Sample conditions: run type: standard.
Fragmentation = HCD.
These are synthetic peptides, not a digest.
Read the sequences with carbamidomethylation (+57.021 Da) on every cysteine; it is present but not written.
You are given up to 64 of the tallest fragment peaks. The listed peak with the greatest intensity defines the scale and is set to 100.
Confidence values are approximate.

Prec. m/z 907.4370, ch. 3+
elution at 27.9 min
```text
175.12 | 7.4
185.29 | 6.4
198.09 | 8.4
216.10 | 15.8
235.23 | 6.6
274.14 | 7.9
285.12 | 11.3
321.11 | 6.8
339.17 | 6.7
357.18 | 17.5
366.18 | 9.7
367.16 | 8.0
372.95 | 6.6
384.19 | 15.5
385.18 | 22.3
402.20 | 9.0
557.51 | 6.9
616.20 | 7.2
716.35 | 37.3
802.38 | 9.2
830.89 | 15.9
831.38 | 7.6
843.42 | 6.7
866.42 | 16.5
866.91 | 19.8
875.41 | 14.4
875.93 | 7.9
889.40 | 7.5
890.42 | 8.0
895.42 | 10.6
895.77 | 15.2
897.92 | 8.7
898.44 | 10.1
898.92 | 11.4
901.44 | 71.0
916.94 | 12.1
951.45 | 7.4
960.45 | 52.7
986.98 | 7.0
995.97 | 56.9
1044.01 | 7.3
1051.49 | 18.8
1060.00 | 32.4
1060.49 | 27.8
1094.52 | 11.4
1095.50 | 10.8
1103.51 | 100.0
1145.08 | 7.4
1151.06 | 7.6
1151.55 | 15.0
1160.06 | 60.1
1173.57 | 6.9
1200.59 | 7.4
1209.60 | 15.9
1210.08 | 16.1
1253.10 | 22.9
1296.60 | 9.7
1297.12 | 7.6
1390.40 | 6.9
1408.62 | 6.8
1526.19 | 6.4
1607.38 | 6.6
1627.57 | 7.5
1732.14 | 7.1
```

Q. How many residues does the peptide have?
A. 25 residues long.

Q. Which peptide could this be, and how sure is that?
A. {"QSSVLSQASTAGGDHEEYSNREVIR": "confident, 99%"}

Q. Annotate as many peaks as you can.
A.
m/z 175.12: y1
m/z 198.09: b2-H2O
m/z 216.10: b2
m/z 274.14: internal-SSV
m/z 285.12: b3-H2O
m/z 384.19: b4-H2O
m/z 385.18: b4-NH3
m/z 402.20: b4
m/z 716.35: y11^2
m/z 802.38: y13^2
m/z 830.89: y14^2
m/z 866.42: y15^2
m/z 866.91: y15^2 13C
m/z 901.44: parent-H2O^3
m/z 916.94: y16^2
m/z 951.45: y17-H2O^2
m/z 960.45: y17^2
m/z 986.98: y18-H2O^2
m/z 995.97: y18^2
m/z 1051.49: y19-NH3^2
m/z 1060.00: y19^2
m/z 1094.52: y20-H2O^2
m/z 1103.51: y20^2
m/z 1151.06: y21-H2O^2
m/z 1151.55: y21-NH3^2
m/z 1160.06: y21^2
m/z 1200.59: y22-H2O^2
m/z 1209.60: y22^2
m/z 1253.10: y23^2
m/z 1296.60: y24^2
m/z 1408.62: b15-H2O

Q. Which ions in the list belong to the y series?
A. y1, y11, y13, y14, y15, y16, y17, y18, y19, y20, y21, y22, y23 and y24.